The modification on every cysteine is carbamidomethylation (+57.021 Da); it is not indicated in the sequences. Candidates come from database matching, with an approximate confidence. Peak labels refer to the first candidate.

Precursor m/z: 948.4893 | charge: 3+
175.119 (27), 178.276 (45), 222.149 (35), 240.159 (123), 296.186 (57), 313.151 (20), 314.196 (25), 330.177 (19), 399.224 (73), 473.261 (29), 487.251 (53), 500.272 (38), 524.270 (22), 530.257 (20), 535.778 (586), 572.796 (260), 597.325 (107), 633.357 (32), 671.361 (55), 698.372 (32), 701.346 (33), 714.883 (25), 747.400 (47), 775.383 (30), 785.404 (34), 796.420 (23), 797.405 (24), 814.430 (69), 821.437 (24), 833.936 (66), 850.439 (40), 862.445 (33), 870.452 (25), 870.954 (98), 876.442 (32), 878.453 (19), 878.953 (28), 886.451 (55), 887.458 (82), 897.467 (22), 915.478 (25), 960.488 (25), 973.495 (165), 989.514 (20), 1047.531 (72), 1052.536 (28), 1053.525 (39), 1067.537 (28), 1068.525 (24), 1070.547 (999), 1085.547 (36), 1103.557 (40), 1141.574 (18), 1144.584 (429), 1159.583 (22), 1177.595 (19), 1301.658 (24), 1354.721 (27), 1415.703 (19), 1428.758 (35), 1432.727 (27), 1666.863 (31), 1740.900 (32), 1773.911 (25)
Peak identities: -
Top hit: no reliable match
Measured neutral mass: 2842.446 Da

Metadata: Proteins were subjected to digestion with trypsin. Mass spectrometer used: Orbitrap Fusion Lumos.